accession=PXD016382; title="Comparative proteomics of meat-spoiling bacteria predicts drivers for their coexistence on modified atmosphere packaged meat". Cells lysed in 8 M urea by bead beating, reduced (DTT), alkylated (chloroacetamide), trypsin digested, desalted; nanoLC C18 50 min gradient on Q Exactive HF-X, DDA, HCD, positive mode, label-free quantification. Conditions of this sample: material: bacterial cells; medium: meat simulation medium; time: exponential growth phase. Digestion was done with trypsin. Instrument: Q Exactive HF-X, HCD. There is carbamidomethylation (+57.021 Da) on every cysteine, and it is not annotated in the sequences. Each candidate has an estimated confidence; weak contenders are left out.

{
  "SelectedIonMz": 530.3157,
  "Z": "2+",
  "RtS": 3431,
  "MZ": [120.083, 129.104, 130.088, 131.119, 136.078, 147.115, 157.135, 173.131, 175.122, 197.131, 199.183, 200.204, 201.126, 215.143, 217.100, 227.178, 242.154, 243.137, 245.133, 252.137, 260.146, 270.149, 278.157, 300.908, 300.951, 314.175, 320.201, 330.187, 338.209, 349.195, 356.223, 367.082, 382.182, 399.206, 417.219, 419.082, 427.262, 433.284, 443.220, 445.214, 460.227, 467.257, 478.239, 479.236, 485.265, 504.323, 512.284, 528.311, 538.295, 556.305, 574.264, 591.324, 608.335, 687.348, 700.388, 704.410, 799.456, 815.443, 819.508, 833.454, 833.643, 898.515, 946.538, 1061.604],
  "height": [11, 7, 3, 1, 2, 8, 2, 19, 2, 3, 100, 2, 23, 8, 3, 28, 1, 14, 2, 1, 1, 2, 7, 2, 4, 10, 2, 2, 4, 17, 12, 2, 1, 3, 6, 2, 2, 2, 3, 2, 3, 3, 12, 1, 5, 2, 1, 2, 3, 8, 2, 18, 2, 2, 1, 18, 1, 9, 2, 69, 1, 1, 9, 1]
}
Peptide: LIEILEAMK (confident)
Modifications: none
Chemical formula: C48H86N10O14S
Share of listed intensity explained: 72%
Residues whose order the peaks leave open: none
Identified fragments: 129.104 is y1-H2O+, 130.088 is y1-NH3+, 147.115 is y1+, 199.183 is a2+, 215.143 is int IE-CO, 227.178 is b2+, 243.137 is int IE, 260.146 is y2-H2O+, 278.157 is y2+, 314.175 is int LEA, 338.209 is b3-H2O+, 349.195 is y3+, 356.223 is b3+, 427.262 is int ILEA, 445.214 is int LEAM, 460.227 is y4-H2O+, 478.239 is y4+, 485.265 is int EILE, 591.324 is y5+, 704.410 is y6+, 815.443 is y7-H2O+, 833.454 is y7+, 946.538 is y8+